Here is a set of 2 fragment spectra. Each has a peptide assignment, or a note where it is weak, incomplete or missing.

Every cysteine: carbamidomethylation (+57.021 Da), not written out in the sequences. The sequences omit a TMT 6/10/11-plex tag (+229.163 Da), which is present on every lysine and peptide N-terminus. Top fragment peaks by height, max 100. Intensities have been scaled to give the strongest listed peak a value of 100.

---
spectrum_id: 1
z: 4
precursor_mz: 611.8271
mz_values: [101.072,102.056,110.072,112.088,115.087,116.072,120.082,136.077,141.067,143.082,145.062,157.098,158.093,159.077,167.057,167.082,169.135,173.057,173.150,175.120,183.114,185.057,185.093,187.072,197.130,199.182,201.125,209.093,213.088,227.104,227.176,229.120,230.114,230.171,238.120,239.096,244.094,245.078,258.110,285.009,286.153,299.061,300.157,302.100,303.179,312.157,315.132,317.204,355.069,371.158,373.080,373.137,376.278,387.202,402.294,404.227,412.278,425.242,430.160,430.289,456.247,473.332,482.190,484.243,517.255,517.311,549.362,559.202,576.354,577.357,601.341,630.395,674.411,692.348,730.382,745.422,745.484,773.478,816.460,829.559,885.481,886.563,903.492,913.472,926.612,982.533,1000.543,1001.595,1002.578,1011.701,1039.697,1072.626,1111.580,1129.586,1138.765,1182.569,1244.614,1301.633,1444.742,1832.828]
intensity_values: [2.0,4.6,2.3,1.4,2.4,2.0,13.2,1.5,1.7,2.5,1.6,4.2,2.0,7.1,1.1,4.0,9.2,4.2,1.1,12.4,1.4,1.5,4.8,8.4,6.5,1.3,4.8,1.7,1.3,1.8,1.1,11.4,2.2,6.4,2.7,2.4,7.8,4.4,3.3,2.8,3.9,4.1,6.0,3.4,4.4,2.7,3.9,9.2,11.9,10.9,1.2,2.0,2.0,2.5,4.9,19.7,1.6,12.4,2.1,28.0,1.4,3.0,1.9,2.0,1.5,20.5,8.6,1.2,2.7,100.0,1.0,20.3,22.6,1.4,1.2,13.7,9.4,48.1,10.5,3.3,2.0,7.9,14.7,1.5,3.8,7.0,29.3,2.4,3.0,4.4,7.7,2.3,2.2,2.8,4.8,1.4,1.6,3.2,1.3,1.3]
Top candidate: SLFPVIDAAGDEPSADLLTQR
How sure: 60%
Not ruled out: SIFPVIDAAGDEPSADLLTQR (confidence 40%)
These differ only by I and L, which have the same mass.
Precursor neutral mass: 2443.279 Da
Peak annotations (top candidate):
175.12 y1
303.18 y2
404.23 y3
517.31 y4
630.40 y5
745.42 y6
816.46 y7
903.49 y8
1000.54 y9
1129.59 y10
1244.61 y11
1301.63 y12
317.20 b1
430.29 b2
577.36 b3
674.41 b4
773.48 b5
886.56 b6
1001.60 b7
1072.63 b8
1444.74 b12
158.09 y1-NH3
286.15 y2-NH3
387.20 y3-NH3
885.48 y8-H2O
982.53 y9-H2O
1111.58 y10-H2O
412.28 b2-H2O
402.29 a2
549.36 a3
745.48 a5
115.09 int AA-CO
141.07 int SA-H2O
143.08 int AA
145.06 int GD-CO
157.10 int PS-CO
159.08 int SA
167.08 int PS-H2O
169.14 int PV-CO
173.06 int GD
185.09 int PS
187.07 int DA
197.13 int PV
199.18 int LL-CO
201.13 int ID-CO
209.09 int EP-H2O
227.10 int EP
227.18 int LL
229.12 int ID
230.11 int TQ
244.09 int AGD
245.08 int DE
258.11 int DAA
300.16 int IDA
302.10 int GDE
315.13 int DAAG
371.16 int PSAD
373.14 int AGDE
425.24 int PVID
484.24 int PSADL
101.07 imm. Q
102.06 imm. E
112.09 imm. R-NH3
120.08 imm. F
230.17 tag ion

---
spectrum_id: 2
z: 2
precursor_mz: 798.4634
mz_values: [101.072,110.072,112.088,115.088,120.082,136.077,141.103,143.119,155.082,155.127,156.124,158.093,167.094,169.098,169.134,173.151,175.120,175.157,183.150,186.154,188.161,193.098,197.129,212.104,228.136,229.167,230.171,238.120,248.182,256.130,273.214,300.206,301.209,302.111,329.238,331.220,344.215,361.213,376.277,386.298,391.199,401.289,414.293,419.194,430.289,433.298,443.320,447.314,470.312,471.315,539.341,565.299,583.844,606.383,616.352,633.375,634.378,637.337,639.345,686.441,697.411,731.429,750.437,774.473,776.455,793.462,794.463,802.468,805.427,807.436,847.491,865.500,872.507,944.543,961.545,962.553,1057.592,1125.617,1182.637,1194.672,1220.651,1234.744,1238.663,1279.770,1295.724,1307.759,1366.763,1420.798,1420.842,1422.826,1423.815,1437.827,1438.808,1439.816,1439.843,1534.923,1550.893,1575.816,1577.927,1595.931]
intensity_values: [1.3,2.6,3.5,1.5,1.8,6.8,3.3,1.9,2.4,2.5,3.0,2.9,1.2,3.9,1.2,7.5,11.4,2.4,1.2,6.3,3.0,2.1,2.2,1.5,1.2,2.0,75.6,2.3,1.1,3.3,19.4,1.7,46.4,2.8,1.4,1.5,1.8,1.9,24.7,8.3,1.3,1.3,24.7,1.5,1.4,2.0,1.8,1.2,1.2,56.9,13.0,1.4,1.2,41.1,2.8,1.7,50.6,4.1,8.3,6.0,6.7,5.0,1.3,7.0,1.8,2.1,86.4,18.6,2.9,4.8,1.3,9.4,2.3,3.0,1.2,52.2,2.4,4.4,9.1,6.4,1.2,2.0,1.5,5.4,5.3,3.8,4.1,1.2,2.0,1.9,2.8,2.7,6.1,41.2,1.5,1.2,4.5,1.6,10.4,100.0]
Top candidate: ALGYPAPGTYK
How sure: 99%
Error: -0.1 ppm
Intensity explained: 76%
Bonds covered: 9 of 10
Precursor neutral mass: 1594.912 Da
Order not shown by the fragments: G8-T9
Peak annotations:
376.28 y1
539.34 y2
697.41 y4
794.46 y5
865.50 y6
962.55 y7
1125.62 y8
1182.64 y9
1295.72 y10
301.21 b1
414.29 b2
471.32 b3
634.38 b4
731.43 b5
802.47 b6
1057.59 b9
1220.65 b10
776.46 y5-H2O
847.49 y6-H2O
944.54 y7-H2O
273.21 a1
386.30 a2
443.32 a3
606.38 a4
774.47 a6
1595.93 parent
141.10 int PA-CO
155.08 int PG
169.10 int PA
238.12 int PGT-H2O
256.13 int PGT
419.19 int PGTY
136.08 imm. Y
230.17 tag ion

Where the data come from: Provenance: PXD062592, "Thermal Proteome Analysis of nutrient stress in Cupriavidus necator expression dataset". Sample species: Cupriavidus necator H16. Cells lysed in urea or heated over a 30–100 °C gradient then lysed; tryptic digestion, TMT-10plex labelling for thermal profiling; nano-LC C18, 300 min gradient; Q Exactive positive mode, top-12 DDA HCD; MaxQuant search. Proteolysis was carried out with trypsin. What were the spectra measured on? Q Exactive. Fragment m/z values are singly charged equivalents where a charge could be assigned, and as recorded otherwise.